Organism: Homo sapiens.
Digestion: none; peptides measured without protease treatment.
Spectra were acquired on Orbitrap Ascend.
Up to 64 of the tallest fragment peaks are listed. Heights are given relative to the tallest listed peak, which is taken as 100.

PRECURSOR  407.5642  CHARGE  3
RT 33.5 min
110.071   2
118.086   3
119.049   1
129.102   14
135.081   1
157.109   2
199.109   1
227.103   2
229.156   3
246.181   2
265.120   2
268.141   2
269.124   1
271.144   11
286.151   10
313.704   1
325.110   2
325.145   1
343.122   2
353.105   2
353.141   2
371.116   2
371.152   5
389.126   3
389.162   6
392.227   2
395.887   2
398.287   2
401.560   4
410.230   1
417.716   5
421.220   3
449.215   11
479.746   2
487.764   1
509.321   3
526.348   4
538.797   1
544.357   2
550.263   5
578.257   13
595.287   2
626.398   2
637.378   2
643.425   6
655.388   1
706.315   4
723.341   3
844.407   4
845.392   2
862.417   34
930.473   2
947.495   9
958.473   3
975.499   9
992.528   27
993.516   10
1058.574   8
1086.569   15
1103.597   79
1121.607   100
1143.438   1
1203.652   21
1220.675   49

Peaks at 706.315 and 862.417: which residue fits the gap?
Taking the difference yields 156.102, in agreement with arginine (R), residue mass 156.101.

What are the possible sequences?
REYEQRLKV (prob. 99%)

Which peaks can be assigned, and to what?
118.086 (y1); 246.181 (y2); 643.425 (y5); 286.151 (b2); 449.215 (b3); 578.257 (b4); 706.315 (b5); 862.417 (b6); 975.499 (b7); 1103.597 (b8); 229.156 (y2-NH3); 626.398 (y5-NH3); 313.704 (y5-NH3++); 268.141 (b2-H2O); 269.124 (b2-NH3); 844.407 (b6-H2O); 845.392 (b6-NH3); 958.473 (b7-NH3); 479.746 (b7-NH3++); 1086.569 (b8-NH3); 421.220 (a3); 550.263 (a4); 401.560 (prec-H2O+++); 1220.675 (prec); 398.287 (int. RLK); 526.348 (int. QRLK)

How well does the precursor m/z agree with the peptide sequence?
The theoretical m/z is 407.5630, which gives an error of +2.8 ppm.